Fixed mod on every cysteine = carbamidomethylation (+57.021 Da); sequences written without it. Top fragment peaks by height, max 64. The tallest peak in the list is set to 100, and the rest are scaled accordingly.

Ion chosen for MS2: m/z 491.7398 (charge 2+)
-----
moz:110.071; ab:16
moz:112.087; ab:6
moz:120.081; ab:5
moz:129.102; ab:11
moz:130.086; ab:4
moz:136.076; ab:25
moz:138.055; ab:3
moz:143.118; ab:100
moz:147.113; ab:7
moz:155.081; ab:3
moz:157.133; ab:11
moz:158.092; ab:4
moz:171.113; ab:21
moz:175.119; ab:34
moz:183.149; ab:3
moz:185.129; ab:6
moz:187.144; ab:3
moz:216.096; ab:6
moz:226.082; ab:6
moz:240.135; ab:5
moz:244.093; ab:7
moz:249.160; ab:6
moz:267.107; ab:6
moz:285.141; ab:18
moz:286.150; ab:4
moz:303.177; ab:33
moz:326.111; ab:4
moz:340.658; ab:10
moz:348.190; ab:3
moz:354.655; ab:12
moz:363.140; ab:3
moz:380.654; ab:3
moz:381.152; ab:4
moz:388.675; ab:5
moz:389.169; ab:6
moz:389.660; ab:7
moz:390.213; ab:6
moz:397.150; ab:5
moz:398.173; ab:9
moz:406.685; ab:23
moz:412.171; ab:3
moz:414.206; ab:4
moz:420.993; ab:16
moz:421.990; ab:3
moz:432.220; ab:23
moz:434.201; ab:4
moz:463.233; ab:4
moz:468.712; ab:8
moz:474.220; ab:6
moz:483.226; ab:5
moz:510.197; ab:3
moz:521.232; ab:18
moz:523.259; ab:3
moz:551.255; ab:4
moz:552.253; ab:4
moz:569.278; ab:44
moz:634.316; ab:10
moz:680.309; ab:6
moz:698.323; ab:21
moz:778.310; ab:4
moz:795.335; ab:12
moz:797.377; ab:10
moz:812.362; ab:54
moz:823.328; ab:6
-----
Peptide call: GINEHEQR - 99%
Chemical formula: C39H63N15O15
Monoisotopic mass: 981.4628 Da
Backbone bonds with an ion: 7 of 7
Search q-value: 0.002
Cleavage: one end was not made by the enzyme
Annotated peaks:
175.119 y(1)
303.177 y(2)
432.220 y(3)
569.278 y(4)
285.141 y(4)++
698.323 y(5)
812.362 y(6)
406.685 y(6)++
463.233 y(7)++
171.113 b(2)
551.255 b(5)
340.658 b(6)++
158.092 y(1)-NH3
286.150 y(2)-NH3
414.206 y(3)-H2O
552.253 y(4)-NH3
795.335 y(6)-NH3
398.173 y(6)-NH3++
143.118 a(2)
523.259 a(5)
483.226 p-NH3++
216.096 int(NE-CO)
226.082 int(NE-H2O)
244.093 int(NE)
267.107 int(EH)
363.140 int(NEH-H2O)
381.152 int(NEH)
510.197 int(NEHE)
110.071 immonium H
112.087 immonium R-NH3

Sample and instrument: Cleaved with trypsin. Acquired on Q Exactive with HCD.